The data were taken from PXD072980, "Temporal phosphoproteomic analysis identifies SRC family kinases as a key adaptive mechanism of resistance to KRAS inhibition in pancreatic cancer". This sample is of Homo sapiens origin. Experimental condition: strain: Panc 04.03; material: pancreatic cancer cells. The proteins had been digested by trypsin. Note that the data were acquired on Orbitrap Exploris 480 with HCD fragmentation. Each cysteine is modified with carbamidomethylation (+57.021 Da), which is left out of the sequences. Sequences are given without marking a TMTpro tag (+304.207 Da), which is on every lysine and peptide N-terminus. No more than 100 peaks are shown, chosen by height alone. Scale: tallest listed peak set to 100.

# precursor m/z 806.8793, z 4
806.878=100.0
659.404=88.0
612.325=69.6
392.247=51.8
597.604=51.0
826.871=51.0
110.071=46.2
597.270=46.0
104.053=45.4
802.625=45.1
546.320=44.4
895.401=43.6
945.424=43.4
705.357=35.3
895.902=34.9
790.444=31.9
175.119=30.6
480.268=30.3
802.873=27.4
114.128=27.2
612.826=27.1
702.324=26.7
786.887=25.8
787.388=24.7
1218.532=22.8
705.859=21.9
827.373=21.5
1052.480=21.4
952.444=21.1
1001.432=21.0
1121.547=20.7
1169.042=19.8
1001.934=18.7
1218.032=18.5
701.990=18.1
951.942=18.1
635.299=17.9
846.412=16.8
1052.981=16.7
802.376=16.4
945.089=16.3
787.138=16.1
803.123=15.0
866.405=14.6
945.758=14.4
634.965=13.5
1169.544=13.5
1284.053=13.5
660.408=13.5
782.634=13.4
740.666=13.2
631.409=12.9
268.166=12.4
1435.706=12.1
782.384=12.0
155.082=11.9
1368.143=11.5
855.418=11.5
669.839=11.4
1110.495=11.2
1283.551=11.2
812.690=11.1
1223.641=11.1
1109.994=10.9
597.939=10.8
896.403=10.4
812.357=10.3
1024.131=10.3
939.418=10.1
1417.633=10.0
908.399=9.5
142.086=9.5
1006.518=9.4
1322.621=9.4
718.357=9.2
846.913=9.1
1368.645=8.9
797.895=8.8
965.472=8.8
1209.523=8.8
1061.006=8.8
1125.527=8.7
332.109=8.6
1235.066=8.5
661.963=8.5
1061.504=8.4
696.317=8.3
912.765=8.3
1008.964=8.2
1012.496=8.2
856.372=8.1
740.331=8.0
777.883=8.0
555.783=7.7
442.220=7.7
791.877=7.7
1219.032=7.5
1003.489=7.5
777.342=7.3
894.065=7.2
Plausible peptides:
#1 SPGLMSEDSNLHY[Phospho]ADIQVCSRPHAR, probability 99%
Elemental formula: C126[13C]7H212N39[15N]2O46PS2; Explained intensity: 85%; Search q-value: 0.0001; Protein match: Uncharacterized protein C11orf52 (C11orf52, Q96A22); Location: 66-90; Protein's organism: Homo sapiens
Peaks accounted for: [(104.053, "imm. M"), (110.071, "imm. H"), (155.082, "int(PG)"), (175.119, "y1+"), (268.166, "int(PGL)"), (332.109, "int(SED)"), (392.247, "b1+"), (442.220, "y7++"), (480.268, "y4+"), (546.320, "b3+"), (555.783, "y9++"), (597.270, "y14+++"), (597.604, "y14+++ M+1"), (597.939, "y14+++ M+2"), (612.325, "y10++"), (612.826, "y10++ M+1"), (631.409, "a4+"), (634.965, "y15+++"), (635.299, "y15+++ M+1"), (659.404, "b4+"), (660.408, "b4+ M+1"), (669.839, "y11++"), (701.990, "y17+++"), (702.324, "y17+++ M+1"), (705.357, "y12++"), (705.859, "y12++ M+1"), (740.331, "y18+++"), (740.666, "y18+++ M+1"), (777.883, "b12-H2O++"), (782.384, "precursor-H3PO4++++"), (782.634, "precursor-H3PO4++++ M+1"), (786.887, "b12++"), (787.388, "b12++ M+1"), (790.444, "b5+"), (802.376, "precursor-H2O++++"), (802.625, "precursor-NH3++++"), (802.873, "precursor-NH3++++ M+1"), (803.123, "precursor-NH3++++ M+2"), (806.878, "precursor++++"), (812.357, "y20+++"), (812.690, "y20+++ M+1"), (826.871, "y13++"), (827.373, "y13++ M+1"), (866.405, "y7-NH3+"), (895.401, "y14++"), (895.902, "y14++ M+1"), (896.403, "y14++ M+2"), (908.399, "b13++"), (945.089, "y24+++"), (945.424, "y24+++ M+1"), (945.758, "y24+++ M+2"), (951.942, "y15++"), (952.444, "y15++ M+1"), (965.472, "y8-NH3+"), (1001.432, "b15++"), (1001.934, "b15++ M+1"), (1006.518, "b7+"), (1008.964, "y16++"), (1052.480, "y17++"), (1052.981, "y17++ M+1"), (1109.994, "y18++"), (1110.495, "y18++ M+1"), (1121.547, "b8+"), (1209.523, "y20-NH3++"), (1218.032, "y20++"), (1218.532, "y20++ M+1"), (1219.032, "y20++ M+2"), (1223.641, "y10+"), (1283.551, "y21++"), (1284.053, "y21++ M+1"), (1322.621, "b10+"), (1435.706, "b11+")]